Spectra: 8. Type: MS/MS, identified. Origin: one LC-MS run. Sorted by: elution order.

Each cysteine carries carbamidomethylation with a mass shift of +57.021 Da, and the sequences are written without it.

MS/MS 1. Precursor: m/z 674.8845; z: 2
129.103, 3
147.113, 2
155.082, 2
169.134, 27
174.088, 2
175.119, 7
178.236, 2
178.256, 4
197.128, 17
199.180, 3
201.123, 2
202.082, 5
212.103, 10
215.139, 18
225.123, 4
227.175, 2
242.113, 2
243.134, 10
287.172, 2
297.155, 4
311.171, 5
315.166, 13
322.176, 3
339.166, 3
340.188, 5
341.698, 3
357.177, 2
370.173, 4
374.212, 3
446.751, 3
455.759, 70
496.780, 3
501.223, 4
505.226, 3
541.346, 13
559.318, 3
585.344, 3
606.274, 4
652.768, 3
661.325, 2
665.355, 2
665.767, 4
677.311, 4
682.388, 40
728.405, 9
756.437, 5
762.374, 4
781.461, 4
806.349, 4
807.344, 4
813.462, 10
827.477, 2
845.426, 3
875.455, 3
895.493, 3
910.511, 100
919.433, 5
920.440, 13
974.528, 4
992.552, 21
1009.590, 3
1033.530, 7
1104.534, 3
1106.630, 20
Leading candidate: EIPVPGSQPGIVR
Assignment confidence: near certain
Intensity explained: 62%; Order taken from the database: E1-I2, S7-Q8, P9-V12
Peak labels:
129.103, 3 = unassigned
147.113, 2 = unassigned
155.082, 2 = int PG
169.134, 27 = int PV-CO
174.088, 2 = unassigned
175.119, 7 = y1
178.236, 2 = unassigned
178.256, 4 = unassigned
197.128, 17 = int PV
199.180, 3 = unassigned
201.123, 2 = unassigned
202.082, 5 = unassigned
212.103, 10 = unassigned
215.139, 18 = a2
225.123, 4 = b2-H2O
227.175, 2 = unassigned
242.113, 2 = int PGS
243.134, 10 = b2
287.172, 2 = unassigned
297.155, 4 = unassigned
311.171, 5 = unassigned
315.166, 13 = unassigned
322.176, 3 = b3-H2O
339.166, 3 = unassigned
340.188, 5 = b3
341.698, 3 = unassigned
357.177, 2 = unassigned
370.173, 4 = int PGSQ
374.212, 3 = unassigned
446.751, 3 = y9-H2O(2+)
455.759, 70 = y9(2+)
496.780, 3 = y10-NH3(2+)
501.223, 4 = unassigned
505.226, 3 = unassigned
541.346, 13 = y5
559.318, 3 = unassigned
585.344, 3 = unassigned
606.274, 4 = unassigned
652.768, 3 = unassigned
661.325, 2 = unassigned
665.355, 2 = unassigned
665.767, 4 = unassigned
677.311, 4 = unassigned
682.388, 40 = unassigned
728.405, 9 = unassigned
756.437, 5 = y7
762.374, 4 = unassigned
781.461, 4 = unassigned
806.349, 4 = unassigned
807.344, 4 = unassigned
813.462, 10 = y8
827.477, 2 = unassigned
845.426, 3 = unassigned
875.455, 3 = unassigned
895.493, 3 = unassigned
910.511, 100 = y9
919.433, 5 = unassigned
920.440, 13 = unassigned
974.528, 4 = unassigned
992.552, 21 = y10-NH3
1009.590, 3 = y10
1033.530, 7 = unassigned
1104.534, 3 = unassigned
1106.630, 20 = y11
Likely also present: NSLIIEATGDADK, charge 2, m/z 673.84; its peaks: y1 147.113, b2 202.082, b3 315.166, y5 505.226, y6 606.274, y7 677.311, y8 806.349, y9 919.433

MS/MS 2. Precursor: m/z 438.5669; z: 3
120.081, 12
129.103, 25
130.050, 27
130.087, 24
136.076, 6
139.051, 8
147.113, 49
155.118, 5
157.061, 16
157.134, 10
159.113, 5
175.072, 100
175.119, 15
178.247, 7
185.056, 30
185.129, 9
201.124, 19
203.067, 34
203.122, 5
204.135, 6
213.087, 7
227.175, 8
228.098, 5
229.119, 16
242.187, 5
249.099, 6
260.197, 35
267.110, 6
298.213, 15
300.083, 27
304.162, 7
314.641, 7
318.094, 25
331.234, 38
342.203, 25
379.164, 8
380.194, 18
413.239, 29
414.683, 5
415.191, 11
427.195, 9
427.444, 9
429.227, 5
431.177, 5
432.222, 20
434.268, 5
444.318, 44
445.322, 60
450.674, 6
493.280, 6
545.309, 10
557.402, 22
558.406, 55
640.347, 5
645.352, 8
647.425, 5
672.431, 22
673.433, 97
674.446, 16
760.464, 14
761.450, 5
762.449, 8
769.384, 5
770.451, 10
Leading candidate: LEHIFELQER
Assignment confidence: very likely
Intensity explained: 9%; Order taken from the database: L1-H3
Peak labels:
120.081, 12 = imm. F
129.103, 25 = unassigned
130.050, 27 = unassigned
130.087, 24 = unassigned
136.076, 6 = unassigned
139.051, 8 = unassigned
147.113, 49 = unassigned
155.118, 5 = unassigned
157.061, 16 = unassigned
157.134, 10 = unassigned
159.113, 5 = unassigned
175.072, 100 = unassigned
175.119, 15 = y1
178.247, 7 = unassigned
185.056, 30 = unassigned
185.129, 9 = unassigned
201.124, 19 = unassigned
203.067, 34 = unassigned
203.122, 5 = unassigned
204.135, 6 = unassigned
213.087, 7 = unassigned
227.175, 8 = unassigned
228.098, 5 = unassigned
229.119, 16 = unassigned
242.187, 5 = unassigned
249.099, 6 = unassigned
260.197, 35 = unassigned
267.110, 6 = unassigned
298.213, 15 = unassigned
300.083, 27 = unassigned
304.162, 7 = y2
314.641, 7 = unassigned
318.094, 25 = unassigned
331.234, 38 = unassigned
342.203, 25 = unassigned
379.164, 8 = unassigned
380.194, 18 = b3
413.239, 29 = unassigned
414.683, 5 = unassigned
415.191, 11 = y3-NH3
427.195, 9 = unassigned
427.444, 9 = unassigned
429.227, 5 = unassigned
431.177, 5 = unassigned
432.222, 20 = y3
434.268, 5 = unassigned
444.318, 44 = unassigned
445.322, 60 = unassigned
450.674, 6 = unassigned
493.280, 6 = b4
545.309, 10 = y4
557.402, 22 = unassigned
558.406, 55 = unassigned
640.347, 5 = b5
645.352, 8 = unassigned
647.425, 5 = unassigned
672.431, 22 = unassigned
673.433, 97 = unassigned
674.446, 16 = unassigned
760.464, 14 = unassigned
761.450, 5 = unassigned
762.449, 8 = unassigned
769.384, 5 = b6
770.451, 10 = unassigned
Likely also present: DSDILAIK, charge 2, m/z 437.75; its peaks: y1 147.113, b2 203.067, y2 260.197, b3 318.094, y3 331.234, b4 431.177, y4 444.318, y5 557.402, y6 672.431

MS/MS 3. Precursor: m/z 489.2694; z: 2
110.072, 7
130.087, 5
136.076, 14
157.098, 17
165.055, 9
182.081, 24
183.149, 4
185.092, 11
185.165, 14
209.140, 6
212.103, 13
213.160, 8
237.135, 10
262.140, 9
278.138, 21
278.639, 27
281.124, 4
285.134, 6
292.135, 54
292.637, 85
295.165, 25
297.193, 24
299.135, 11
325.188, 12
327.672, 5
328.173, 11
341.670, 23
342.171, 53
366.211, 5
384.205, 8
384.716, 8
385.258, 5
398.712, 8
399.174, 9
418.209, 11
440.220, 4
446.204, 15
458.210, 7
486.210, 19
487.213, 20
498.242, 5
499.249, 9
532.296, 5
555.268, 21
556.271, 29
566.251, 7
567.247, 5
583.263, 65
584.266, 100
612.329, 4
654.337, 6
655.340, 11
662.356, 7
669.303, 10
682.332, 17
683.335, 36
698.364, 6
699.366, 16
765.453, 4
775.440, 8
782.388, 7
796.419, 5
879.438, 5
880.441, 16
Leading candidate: TTLVDGMLK
Assignment confidence: very likely
Intensity explained: 3%; Order taken from the database: V4-K9
Peak labels:
110.072, 7 = unassigned
130.087, 5 = y1-NH3
136.076, 14 = unassigned
157.098, 17 = unassigned
165.055, 9 = unassigned
182.081, 24 = unassigned
183.149, 4 = unassigned
185.092, 11 = b2-H2O
185.165, 14 = unassigned
209.140, 6 = unassigned
212.103, 13 = unassigned
213.160, 8 = unassigned
237.135, 10 = unassigned
262.140, 9 = unassigned
278.138, 21 = unassigned
278.639, 27 = unassigned
281.124, 4 = unassigned
285.134, 6 = unassigned
292.135, 54 = unassigned
292.637, 85 = unassigned
295.165, 25 = unassigned
297.193, 24 = unassigned
299.135, 11 = unassigned
325.188, 12 = unassigned
327.672, 5 = unassigned
328.173, 11 = unassigned
341.670, 23 = unassigned
342.171, 53 = unassigned
366.211, 5 = unassigned
384.205, 8 = unassigned
384.716, 8 = unassigned
385.258, 5 = unassigned
398.712, 8 = unassigned
399.174, 9 = unassigned
418.209, 11 = unassigned
440.220, 4 = unassigned
446.204, 15 = unassigned
458.210, 7 = unassigned
486.210, 19 = unassigned
487.213, 20 = unassigned
498.242, 5 = unassigned
499.249, 9 = unassigned
532.296, 5 = unassigned
555.268, 21 = unassigned
556.271, 29 = unassigned
566.251, 7 = unassigned
567.247, 5 = unassigned
583.263, 65 = unassigned
584.266, 100 = unassigned
612.329, 4 = unassigned
654.337, 6 = unassigned
655.340, 11 = unassigned
662.356, 7 = y6
669.303, 10 = unassigned
682.332, 17 = unassigned
683.335, 36 = unassigned
698.364, 6 = unassigned
699.366, 16 = unassigned
765.453, 4 = unassigned
775.440, 8 = y7
782.388, 7 = unassigned
796.419, 5 = unassigned
879.438, 5 = unassigned
880.441, 16 = unassigned

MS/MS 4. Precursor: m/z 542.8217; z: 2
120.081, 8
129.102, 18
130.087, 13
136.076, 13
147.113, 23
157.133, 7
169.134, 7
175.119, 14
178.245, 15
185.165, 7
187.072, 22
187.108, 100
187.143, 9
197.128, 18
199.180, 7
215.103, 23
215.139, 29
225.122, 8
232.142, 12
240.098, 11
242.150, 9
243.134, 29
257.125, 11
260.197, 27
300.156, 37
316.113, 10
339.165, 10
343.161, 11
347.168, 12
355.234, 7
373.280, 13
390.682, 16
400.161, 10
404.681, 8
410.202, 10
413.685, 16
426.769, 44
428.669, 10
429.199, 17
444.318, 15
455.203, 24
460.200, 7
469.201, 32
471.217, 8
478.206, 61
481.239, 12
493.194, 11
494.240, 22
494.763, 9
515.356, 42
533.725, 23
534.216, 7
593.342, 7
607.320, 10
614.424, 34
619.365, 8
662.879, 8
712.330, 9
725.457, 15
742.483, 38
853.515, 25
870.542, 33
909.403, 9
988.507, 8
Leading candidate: DVQQVAAILK
Assignment confidence: near certain
Intensity explained: 39%; Order taken from the database: D1-V2
Peak labels:
120.081, 8 = unassigned
129.102, 18 = y1-H2O
130.087, 13 = y1-NH3
136.076, 13 = unassigned
147.113, 23 = y1
157.133, 7 = unassigned
169.134, 7 = unassigned
175.119, 14 = unassigned
178.245, 15 = unassigned
185.165, 7 = unassigned
187.072, 22 = unassigned
187.108, 100 = a2
187.143, 9 = unassigned
197.128, 18 = unassigned
199.180, 7 = unassigned
215.103, 23 = b2
215.139, 29 = unassigned
225.122, 8 = unassigned
232.142, 12 = unassigned
240.098, 11 = unassigned
242.150, 9 = int VAA
243.134, 29 = unassigned
257.125, 11 = unassigned
260.197, 27 = y2
300.156, 37 = unassigned
316.113, 10 = unassigned
339.165, 10 = unassigned
343.161, 11 = b3
347.168, 12 = unassigned
355.234, 7 = int VAAI
373.280, 13 = y3
390.682, 16 = unassigned
400.161, 10 = unassigned
404.681, 8 = unassigned
410.202, 10 = unassigned
413.685, 16 = unassigned
426.769, 44 = unassigned
428.669, 10 = unassigned
429.199, 17 = unassigned
444.318, 15 = y4
455.203, 24 = unassigned
460.200, 7 = unassigned
469.201, 32 = unassigned
471.217, 8 = b4
478.206, 61 = unassigned
481.239, 12 = unassigned
493.194, 11 = unassigned
494.240, 22 = unassigned
494.763, 9 = unassigned
515.356, 42 = y5
533.725, 23 = unassigned
534.216, 7 = unassigned
593.342, 7 = unassigned
607.320, 10 = unassigned
614.424, 34 = y6
619.365, 8 = unassigned
662.879, 8 = unassigned
712.330, 9 = unassigned
725.457, 15 = y7-NH3
742.483, 38 = y7
853.515, 25 = y8-NH3
870.542, 33 = y8
909.403, 9 = unassigned
988.507, 8 = unassigned
Likely also present: GGHLAGEATDILFDGR, charge 3, m/z 543.61; its peaks: y1 175.119, y2 232.142, y3 347.168, y4 494.240, y5 607.320, b10 909.403

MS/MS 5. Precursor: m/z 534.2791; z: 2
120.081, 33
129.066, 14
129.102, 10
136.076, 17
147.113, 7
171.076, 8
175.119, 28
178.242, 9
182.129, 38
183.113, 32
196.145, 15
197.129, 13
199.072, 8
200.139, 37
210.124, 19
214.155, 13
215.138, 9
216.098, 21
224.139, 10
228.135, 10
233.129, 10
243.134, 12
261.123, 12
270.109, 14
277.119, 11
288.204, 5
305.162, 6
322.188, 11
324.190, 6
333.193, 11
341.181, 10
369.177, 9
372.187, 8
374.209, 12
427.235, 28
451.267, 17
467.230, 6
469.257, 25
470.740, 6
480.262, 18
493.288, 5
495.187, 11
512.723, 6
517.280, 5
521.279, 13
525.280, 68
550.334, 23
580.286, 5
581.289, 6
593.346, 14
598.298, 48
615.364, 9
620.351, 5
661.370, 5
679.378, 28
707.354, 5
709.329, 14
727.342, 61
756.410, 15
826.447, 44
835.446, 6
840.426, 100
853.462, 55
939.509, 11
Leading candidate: QVLEEFFR
Assignment confidence: near certain
Intensity explained: 44%; Order taken from the database: Q1-V2
Peak labels:
120.081, 33 = imm. F
129.066, 14 = unassigned
129.102, 10 = unassigned
136.076, 17 = unassigned
147.113, 7 = unassigned
171.076, 8 = unassigned
175.119, 28 = y1
178.242, 9 = unassigned
182.129, 38 = unassigned
183.113, 32 = unassigned
196.145, 15 = unassigned
197.129, 13 = unassigned
199.072, 8 = unassigned
200.139, 37 = a2
210.124, 19 = b2-H2O
214.155, 13 = unassigned
215.138, 9 = int LE-CO
216.098, 21 = unassigned
224.139, 10 = unassigned
228.135, 10 = b2
233.129, 10 = unassigned
243.134, 12 = int LE
261.123, 12 = unassigned
270.109, 14 = unassigned
277.119, 11 = int EF
288.204, 5 = unassigned
305.162, 6 = y2-NH3
322.188, 11 = y2
324.190, 6 = b3-NH3
333.193, 11 = unassigned
341.181, 10 = unassigned
369.177, 9 = unassigned
372.187, 8 = unassigned
374.209, 12 = unassigned
427.235, 28 = unassigned
451.267, 17 = unassigned
467.230, 6 = unassigned
469.257, 25 = y3
470.740, 6 = unassigned
480.262, 18 = unassigned
493.288, 5 = unassigned
495.187, 11 = unassigned
512.723, 6 = unassigned
517.280, 5 = unassigned
521.279, 13 = unassigned
525.280, 68 = parent-H2O(2+)
550.334, 23 = unassigned
580.286, 5 = y4-H2O
581.289, 6 = b5-H2O
593.346, 14 = unassigned
598.298, 48 = y4
615.364, 9 = unassigned
620.351, 5 = unassigned
661.370, 5 = unassigned
679.378, 28 = unassigned
707.354, 5 = unassigned
709.329, 14 = y5-H2O
727.342, 61 = y5
756.410, 15 = unassigned
826.447, 44 = unassigned
835.446, 6 = unassigned
840.426, 100 = y6
853.462, 55 = unassigned
939.509, 11 = unassigned
Likely also present: TNPYIFWK, charge 2, m/z 534.78; its peaks: y1 147.113, b2 216.098, y2 333.193, y3 480.262, y4 593.346, y5 756.410, y6 853.462

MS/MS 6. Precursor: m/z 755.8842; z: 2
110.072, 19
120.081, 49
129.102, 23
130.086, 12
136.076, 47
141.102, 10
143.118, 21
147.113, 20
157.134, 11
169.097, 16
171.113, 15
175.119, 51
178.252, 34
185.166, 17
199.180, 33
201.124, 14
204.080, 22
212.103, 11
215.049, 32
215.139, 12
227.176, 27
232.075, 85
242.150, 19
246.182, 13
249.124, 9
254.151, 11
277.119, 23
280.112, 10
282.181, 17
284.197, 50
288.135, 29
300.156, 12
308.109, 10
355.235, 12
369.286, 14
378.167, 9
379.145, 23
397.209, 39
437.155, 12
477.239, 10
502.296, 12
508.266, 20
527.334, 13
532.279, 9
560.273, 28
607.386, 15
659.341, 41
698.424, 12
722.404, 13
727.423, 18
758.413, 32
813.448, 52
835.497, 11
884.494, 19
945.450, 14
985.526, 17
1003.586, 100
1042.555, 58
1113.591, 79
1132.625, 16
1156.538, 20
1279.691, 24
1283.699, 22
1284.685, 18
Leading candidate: ACFEPALDYVVVK
Assignment confidence: near certain
Intensity explained: 41%; Order taken from the database: A1-C2, P5-A6, Y9-V11
Peak labels:
110.072, 19 = unassigned
120.081, 49 = imm. F
129.102, 23 = y1-H2O
130.086, 12 = y1-NH3
136.076, 47 = imm. Y
141.102, 10 = unassigned
143.118, 21 = unassigned
147.113, 20 = y1
157.134, 11 = unassigned
169.097, 16 = unassigned
171.113, 15 = unassigned
175.119, 51 = unassigned
178.252, 34 = unassigned
185.166, 17 = unassigned
199.180, 33 = unassigned
201.124, 14 = unassigned
204.080, 22 = a2
212.103, 11 = unassigned
215.049, 32 = unassigned
215.139, 12 = unassigned
227.176, 27 = unassigned
232.075, 85 = b2
242.150, 19 = unassigned
246.182, 13 = y2
249.124, 9 = unassigned
254.151, 11 = unassigned
277.119, 23 = unassigned
280.112, 10 = unassigned
282.181, 17 = int PAL
284.197, 50 = unassigned
288.135, 29 = unassigned
300.156, 12 = int ALD
308.109, 10 = unassigned
355.235, 12 = unassigned
369.286, 14 = unassigned
378.167, 9 = int DYV
379.145, 23 = b3
397.209, 39 = int PALD
437.155, 12 = unassigned
477.239, 10 = int DYVV
502.296, 12 = y9(2+)
508.266, 20 = unassigned
527.334, 13 = unassigned
532.279, 9 = unassigned
560.273, 28 = int PALDY
607.386, 15 = y5
659.341, 41 = int PALDYV
698.424, 12 = unassigned
722.404, 13 = y6
727.423, 18 = unassigned
758.413, 32 = unassigned
813.448, 52 = unassigned
835.497, 11 = y7
884.494, 19 = unassigned
945.450, 14 = unassigned
985.526, 17 = unassigned
1003.586, 100 = y9
1042.555, 58 = unassigned
1113.591, 79 = unassigned
1132.625, 16 = y10
1156.538, 20 = unassigned
1279.691, 24 = y11
1283.699, 22 = unassigned
1284.685, 18 = unassigned

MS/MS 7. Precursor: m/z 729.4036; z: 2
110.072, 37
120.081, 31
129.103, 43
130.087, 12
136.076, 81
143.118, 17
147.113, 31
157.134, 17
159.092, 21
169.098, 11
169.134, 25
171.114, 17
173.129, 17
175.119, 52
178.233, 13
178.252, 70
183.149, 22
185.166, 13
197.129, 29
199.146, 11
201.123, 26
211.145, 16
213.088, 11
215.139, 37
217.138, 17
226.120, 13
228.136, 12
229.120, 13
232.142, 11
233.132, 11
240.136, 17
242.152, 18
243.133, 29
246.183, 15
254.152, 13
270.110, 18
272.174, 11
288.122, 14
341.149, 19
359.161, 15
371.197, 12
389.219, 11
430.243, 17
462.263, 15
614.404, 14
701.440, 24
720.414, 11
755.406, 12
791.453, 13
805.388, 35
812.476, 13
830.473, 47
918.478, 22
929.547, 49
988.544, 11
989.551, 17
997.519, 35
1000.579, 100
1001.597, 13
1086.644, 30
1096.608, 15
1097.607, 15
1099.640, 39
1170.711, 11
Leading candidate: ESAAVAVESGLIVGR
Assignment confidence: near certain
Intensity explained: 31%; Order taken from the database: E1-A3, G10-V13
Peak labels:
110.072, 37 = unassigned
120.081, 31 = unassigned
129.103, 43 = unassigned
130.087, 12 = unassigned
136.076, 81 = unassigned
143.118, 17 = unassigned
147.113, 31 = unassigned
157.134, 17 = unassigned
159.092, 21 = unassigned
169.098, 11 = unassigned
169.134, 25 = unassigned
171.114, 17 = unassigned
173.129, 17 = unassigned
175.119, 52 = y1
178.233, 13 = unassigned
178.252, 70 = unassigned
183.149, 22 = unassigned
185.166, 13 = unassigned
197.129, 29 = unassigned
199.146, 11 = unassigned
201.123, 26 = unassigned
211.145, 16 = unassigned
213.088, 11 = unassigned
215.139, 37 = unassigned
217.138, 17 = unassigned
226.120, 13 = unassigned
228.136, 12 = unassigned
229.120, 13 = unassigned
232.142, 11 = y2
233.132, 11 = unassigned
240.136, 17 = unassigned
242.152, 18 = int AAV
243.133, 29 = unassigned
246.183, 15 = unassigned
254.152, 13 = unassigned
270.110, 18 = b3-H2O
272.174, 11 = unassigned
288.122, 14 = b3
341.149, 19 = b4-H2O
359.161, 15 = b4
371.197, 12 = unassigned
389.219, 11 = unassigned
430.243, 17 = unassigned
462.263, 15 = unassigned
614.404, 14 = y6
701.440, 24 = y7
720.414, 11 = parent-H2O(2+)
755.406, 12 = unassigned
791.453, 13 = unassigned
805.388, 35 = unassigned
812.476, 13 = y8-H2O
830.473, 47 = y8
918.478, 22 = unassigned
929.547, 49 = y9
988.544, 11 = unassigned
989.551, 17 = unassigned
997.519, 35 = unassigned
1000.579, 100 = y10
1001.597, 13 = unassigned
1086.644, 30 = unassigned
1096.608, 15 = unassigned
1097.607, 15 = unassigned
1099.640, 39 = y11
1170.711, 11 = y12

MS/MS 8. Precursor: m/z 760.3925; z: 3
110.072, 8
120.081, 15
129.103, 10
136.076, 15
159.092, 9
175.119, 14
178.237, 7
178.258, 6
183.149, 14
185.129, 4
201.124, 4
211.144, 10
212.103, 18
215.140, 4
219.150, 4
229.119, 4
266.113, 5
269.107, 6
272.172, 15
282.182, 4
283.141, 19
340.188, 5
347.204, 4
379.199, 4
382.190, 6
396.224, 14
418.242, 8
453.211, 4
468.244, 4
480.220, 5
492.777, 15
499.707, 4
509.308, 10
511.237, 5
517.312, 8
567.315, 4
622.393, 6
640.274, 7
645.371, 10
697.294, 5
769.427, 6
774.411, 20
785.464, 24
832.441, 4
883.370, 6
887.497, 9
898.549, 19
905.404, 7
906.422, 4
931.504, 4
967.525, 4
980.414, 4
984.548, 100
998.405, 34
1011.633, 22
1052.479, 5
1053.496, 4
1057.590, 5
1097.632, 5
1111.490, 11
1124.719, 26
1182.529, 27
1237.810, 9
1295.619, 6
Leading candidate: MHLEEGWDLAIPLEQVATAR
Assignment confidence: near certain
Intensity explained: 57%; Order taken from the database: M1-H2, T18-A19
Peak labels:
110.072, 8 = imm. H
120.081, 15 = unassigned
129.103, 10 = unassigned
136.076, 15 = unassigned
159.092, 9 = imm. W
175.119, 14 = y1
178.237, 7 = unassigned
178.258, 6 = unassigned
183.149, 14 = int IP-CO
185.129, 4 = int LA
201.124, 4 = int DL-CO
211.144, 10 = int IP
212.103, 18 = unassigned
215.140, 4 = unassigned
219.150, 4 = unassigned
229.119, 4 = int DL
266.113, 5 = unassigned
269.107, 6 = b2
272.172, 15 = unassigned
282.182, 4 = int AIP
283.141, 19 = unassigned
340.188, 5 = int PLE
347.204, 4 = y3
379.199, 4 = y7-NH3(2+)
382.190, 6 = b3
396.224, 14 = unassigned
418.242, 8 = y4
453.211, 4 = unassigned
468.244, 4 = int PLEQ
480.220, 5 = unassigned
492.777, 15 = y9(2+)
499.707, 4 = b8(2+)
509.308, 10 = unassigned
511.237, 5 = b4
517.312, 8 = y5
567.315, 4 = int PLEQV
622.393, 6 = unassigned
640.274, 7 = b5
645.371, 10 = y6
697.294, 5 = b6
769.427, 6 = unassigned
774.411, 20 = y7
785.464, 24 = unassigned
832.441, 4 = unassigned
883.370, 6 = b7
887.497, 9 = y8
898.549, 19 = unassigned
905.404, 7 = unassigned
906.422, 4 = unassigned
931.504, 4 = unassigned
967.525, 4 = y9-NH3
980.414, 4 = unassigned
984.548, 100 = y9
998.405, 34 = b8
1011.633, 22 = unassigned
1052.479, 5 = unassigned
1053.496, 4 = unassigned
1057.590, 5 = unassigned
1097.632, 5 = y10
1111.490, 11 = b9
1124.719, 26 = unassigned
1182.529, 27 = b10
1237.810, 9 = unassigned
1295.619, 6 = b11
Likely also present: NPAIIIIGQVVNLR, charge 2, m/z 760.47; its peaks: b2 212.103, b3 283.141, b4 396.224, b5 509.308, b6 622.393, y7 785.464, y8 898.549, y9 1011.633, y10 1124.719

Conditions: The analysed material came from Moorella thermoacetica ATCC 39073. Recorded for this sample: strain: ATCC 39073. Enzyme: trypsin. MS instrument: Orbitrap Fusion Lumos | fragmentation: HCD.